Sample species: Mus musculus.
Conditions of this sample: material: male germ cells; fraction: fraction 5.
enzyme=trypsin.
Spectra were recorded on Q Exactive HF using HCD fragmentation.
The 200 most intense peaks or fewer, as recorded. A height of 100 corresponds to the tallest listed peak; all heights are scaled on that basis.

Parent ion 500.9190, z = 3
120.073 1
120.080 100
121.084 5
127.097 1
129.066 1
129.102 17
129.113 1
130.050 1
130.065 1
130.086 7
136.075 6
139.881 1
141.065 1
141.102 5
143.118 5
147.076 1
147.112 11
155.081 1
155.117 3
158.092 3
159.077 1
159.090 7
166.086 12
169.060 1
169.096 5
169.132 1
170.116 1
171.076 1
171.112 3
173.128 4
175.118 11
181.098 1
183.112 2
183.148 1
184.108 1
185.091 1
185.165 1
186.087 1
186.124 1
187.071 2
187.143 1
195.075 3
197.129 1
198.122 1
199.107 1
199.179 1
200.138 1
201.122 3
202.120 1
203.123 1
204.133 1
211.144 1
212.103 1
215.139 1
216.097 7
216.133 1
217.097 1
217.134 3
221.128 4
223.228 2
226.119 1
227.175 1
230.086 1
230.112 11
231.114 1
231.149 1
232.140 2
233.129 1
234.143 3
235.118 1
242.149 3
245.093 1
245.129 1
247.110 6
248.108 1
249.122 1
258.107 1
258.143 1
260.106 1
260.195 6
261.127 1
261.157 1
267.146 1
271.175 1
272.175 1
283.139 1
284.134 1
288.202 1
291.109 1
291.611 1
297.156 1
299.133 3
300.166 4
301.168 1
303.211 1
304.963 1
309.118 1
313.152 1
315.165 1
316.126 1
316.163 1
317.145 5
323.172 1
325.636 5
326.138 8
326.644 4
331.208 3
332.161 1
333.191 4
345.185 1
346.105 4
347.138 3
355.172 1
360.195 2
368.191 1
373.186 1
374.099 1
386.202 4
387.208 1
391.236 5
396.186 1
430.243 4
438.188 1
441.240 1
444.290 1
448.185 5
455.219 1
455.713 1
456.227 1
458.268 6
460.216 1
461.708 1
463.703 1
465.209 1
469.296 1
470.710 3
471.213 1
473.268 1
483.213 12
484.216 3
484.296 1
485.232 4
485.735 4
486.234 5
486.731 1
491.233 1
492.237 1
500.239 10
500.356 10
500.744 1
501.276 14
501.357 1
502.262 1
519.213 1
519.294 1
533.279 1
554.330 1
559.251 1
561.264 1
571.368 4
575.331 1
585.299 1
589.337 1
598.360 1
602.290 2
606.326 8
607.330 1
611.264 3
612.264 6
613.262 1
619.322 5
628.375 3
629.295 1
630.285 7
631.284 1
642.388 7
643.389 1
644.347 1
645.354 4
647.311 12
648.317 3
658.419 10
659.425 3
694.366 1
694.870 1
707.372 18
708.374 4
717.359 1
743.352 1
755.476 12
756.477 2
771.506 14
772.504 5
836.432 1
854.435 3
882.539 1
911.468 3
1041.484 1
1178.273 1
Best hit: KGEANFFTSQMIK, high, 99%
Chemical formula: C67H105N17O20S | Error: -6.0 ppm | Bond coverage: 10 of 12 | Protein match: Integrator complex subunit 11 (Ints11, Q9CWS4) | Position in protein: 115-127 | Taxon: Mus musculus | Precursor neutral mass: 1499.735 Da
Annotation: 120.080 -> Imm-F, 121.084 -> Imm-F isotope, 129.102 -> y1-H2O, 130.086 -> y1-NH3, 147.112 -> y1, 169.096 -> b2-NH3, 185.091 -> b4-NH3 2+, 186.124 -> b2, 258.107 -> internal-GEA, 260.195 -> y2, 297.156 -> b3-H2O, 299.133 -> internal-TSQ-H2O, 315.165 -> b3, 317.145 -> internal-TSQ, 345.185 -> y6-H2O 2+, 347.138 -> internal-SQM, 368.191 -> b4-H2O, 373.186 -> internal-QMI, 386.202 -> b4, 387.208 -> b4 isotope, 391.236 -> y3, 448.185 -> internal-TSQM, 483.213 -> b5-NH3, 484.216 -> b5-NH3 isotope, 519.294 -> y4, 606.326 -> y5, 607.330 -> y5 isotope, 619.322 -> a6, 630.285 -> b6-NH3, 631.284 -> b6-NH3 isotope, 647.311 -> b6, 648.317 -> b6 isotope, 707.372 -> y6, 708.374 -> y6 isotope, 836.432 -> y7-H2O, 854.435 -> y7